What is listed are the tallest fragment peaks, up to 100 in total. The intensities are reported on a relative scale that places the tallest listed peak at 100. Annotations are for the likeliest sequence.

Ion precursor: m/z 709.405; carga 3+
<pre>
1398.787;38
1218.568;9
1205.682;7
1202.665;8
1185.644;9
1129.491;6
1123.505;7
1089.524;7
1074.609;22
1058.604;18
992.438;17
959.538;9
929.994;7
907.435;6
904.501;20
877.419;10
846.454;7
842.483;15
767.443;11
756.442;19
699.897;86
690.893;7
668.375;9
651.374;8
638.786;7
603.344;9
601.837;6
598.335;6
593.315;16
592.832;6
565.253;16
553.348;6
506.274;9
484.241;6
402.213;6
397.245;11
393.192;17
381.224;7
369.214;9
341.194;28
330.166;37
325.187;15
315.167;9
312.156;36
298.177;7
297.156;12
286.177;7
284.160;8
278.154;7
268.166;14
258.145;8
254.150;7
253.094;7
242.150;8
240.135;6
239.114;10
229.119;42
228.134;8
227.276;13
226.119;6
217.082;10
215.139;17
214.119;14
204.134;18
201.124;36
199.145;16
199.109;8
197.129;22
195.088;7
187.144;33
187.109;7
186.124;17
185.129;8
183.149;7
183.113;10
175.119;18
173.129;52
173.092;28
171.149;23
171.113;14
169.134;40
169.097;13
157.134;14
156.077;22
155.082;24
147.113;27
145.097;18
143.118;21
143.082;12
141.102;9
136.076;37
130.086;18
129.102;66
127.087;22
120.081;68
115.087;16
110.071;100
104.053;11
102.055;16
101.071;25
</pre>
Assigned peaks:
110.07  immonium H
699.90  y13^2+
129.10  y1-H2O
229.12  b2
1398.79  y13
330.17  b3
312.16  b3-H2O
201.12  a2
341.19  y3
147.11  y1
101.07  immonium Q
1074.61  y10
904.50  y8
756.44  y14^2+
204.13  y2
130.09  y1-NH3
186.12  y2-H2O
325.19  int PVQ
842.48  y16^2+
268.17  int ITA-H2O
767.44  y7
668.38  y6
1185.64  y11-NH3
1202.67  y11
651.37  y12^2+
286.18  int ITA
690.89  y13-H2O^2+
187.11  y2-NH3
1205.68  b12-NH3
592.83  y11-H2O^2+
601.84  y11^2+
553.35  y5
Candidates, best first:
  LDTITALPVQGLHVDLVHGK 0.99
Modified residues: none; Calculated monoisotopic mass: 2125.1895 Da; Intensity explained: 44%; Bond coverage: 15 of 19; Measured neutral mass: 2125.193 Da; Order not fixed by the main ion series: L1-D2, T5-A6, G11-L12, L16-V17

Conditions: The enzyme used for digestion was trypsin. The technique used to fragment the peptides was HCD.